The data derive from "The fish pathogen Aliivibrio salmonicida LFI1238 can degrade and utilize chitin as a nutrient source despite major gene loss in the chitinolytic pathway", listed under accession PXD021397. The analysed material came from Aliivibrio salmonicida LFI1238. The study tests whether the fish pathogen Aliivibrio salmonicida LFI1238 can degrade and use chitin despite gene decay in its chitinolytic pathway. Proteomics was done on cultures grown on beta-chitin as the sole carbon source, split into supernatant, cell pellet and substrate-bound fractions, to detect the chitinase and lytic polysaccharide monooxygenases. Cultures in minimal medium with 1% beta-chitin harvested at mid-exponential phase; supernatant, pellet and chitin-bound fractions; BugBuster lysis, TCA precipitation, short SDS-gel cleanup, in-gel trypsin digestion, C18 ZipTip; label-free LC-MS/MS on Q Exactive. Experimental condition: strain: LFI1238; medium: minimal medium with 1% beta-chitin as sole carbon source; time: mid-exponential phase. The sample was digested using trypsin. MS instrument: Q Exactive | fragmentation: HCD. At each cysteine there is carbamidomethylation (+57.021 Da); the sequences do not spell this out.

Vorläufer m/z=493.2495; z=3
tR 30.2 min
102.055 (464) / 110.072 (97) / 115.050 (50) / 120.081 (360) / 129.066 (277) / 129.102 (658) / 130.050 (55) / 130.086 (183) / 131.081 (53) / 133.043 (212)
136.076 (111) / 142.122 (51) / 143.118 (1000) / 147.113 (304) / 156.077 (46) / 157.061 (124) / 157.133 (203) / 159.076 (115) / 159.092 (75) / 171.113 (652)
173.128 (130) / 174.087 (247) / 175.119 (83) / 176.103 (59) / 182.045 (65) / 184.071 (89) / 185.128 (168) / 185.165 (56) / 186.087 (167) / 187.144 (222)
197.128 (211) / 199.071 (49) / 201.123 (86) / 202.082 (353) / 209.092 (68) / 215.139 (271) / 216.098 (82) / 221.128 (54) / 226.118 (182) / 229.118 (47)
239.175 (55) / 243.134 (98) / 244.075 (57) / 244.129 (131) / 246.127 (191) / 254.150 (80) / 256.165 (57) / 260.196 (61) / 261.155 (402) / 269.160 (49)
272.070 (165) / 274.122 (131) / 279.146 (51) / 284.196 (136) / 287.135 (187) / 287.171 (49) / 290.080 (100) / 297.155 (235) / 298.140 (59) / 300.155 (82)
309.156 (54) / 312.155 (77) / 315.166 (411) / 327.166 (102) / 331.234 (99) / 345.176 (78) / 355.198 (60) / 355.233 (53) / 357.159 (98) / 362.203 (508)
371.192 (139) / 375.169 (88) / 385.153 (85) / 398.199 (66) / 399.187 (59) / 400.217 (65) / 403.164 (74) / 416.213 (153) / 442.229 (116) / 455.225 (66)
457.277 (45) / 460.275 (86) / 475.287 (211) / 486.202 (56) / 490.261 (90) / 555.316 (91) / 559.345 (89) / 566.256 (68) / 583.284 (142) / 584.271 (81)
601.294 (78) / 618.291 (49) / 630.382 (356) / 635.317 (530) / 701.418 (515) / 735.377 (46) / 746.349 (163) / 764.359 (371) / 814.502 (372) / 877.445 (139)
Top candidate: NSITGQIECLTNK (almost certain, 99%)
Mass error: +1.6 ppm
Matched intensity: 46%
Cleavages seen: 10 of 12
Protein match: 2,3,4,5-tetrahydropyridine-2,6-dicarboxylate N-succinyltransferase (dapD, B6EGE4)
Position in protein: 325-337
Neutral mass: 1476.727 Da
Order taken from the database: N1-S2, G5-Q6
Interpreted peaks:
- Imm-E, 102.055
- y1-H2O, 129.102
- y1-NH3, 130.086
- y2²⁺, 131.081
- Imm-C(cam), 133.043
- y1, 147.113
- a2, 174.087
- b2-H2O, 184.071
- b2, 202.082
- y2-NH3, 244.129
- y2, 261.155
- internal TGQ, 287.135
- a3, 287.171
- b3-H2O, 297.155
- b3-NH3, 298.140
- y5-H2O²⁺, 309.156
- b3, 315.166
- y3-NH3, 345.176
- internal CLT-H2O, 357.159
- y3, 362.203
- internal QIE, 371.192
- internal CLT, 375.169
- internal IEC-H2O, 385.153
- b4-H2O, 398.199
- b4-NH3, 399.187
- internal ITGQ, 400.217
- internal IEC, 403.164
- b4, 416.213
- b5-H2O, 455.225
- y4-H2O, 457.277
- y4, 475.287
- b6-H2O, 583.284
- b6-NH3, 584.271
- b6, 601.294
- y5-NH3, 618.291
- y5, 635.317
- y6-H2O, 746.349
- y6, 764.359
- y7, 877.445
Likely interfering peptide: AVIAAVEALK (2+), giving b2 171.113, y2 260.196, b3 284.196, y3 331.234, b4 355.233, y4 460.275, y5 559.345, y6 630.382, y7 701.418, y8 814.502